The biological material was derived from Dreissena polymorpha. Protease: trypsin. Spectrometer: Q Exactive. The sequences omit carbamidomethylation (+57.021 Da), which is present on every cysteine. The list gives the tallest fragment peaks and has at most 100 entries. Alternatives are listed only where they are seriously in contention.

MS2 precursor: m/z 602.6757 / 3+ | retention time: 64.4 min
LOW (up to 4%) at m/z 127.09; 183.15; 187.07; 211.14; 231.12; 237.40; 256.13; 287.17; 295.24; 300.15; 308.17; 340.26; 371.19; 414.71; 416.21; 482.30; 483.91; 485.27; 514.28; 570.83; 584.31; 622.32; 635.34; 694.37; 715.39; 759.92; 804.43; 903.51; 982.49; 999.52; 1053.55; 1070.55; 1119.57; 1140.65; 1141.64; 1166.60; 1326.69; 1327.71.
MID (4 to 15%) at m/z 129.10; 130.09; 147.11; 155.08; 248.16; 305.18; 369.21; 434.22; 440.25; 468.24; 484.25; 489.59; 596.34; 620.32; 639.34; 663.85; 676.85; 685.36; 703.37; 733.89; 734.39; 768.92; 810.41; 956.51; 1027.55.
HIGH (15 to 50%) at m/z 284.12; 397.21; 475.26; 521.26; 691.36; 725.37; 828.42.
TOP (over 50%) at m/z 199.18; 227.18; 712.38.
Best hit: unidentified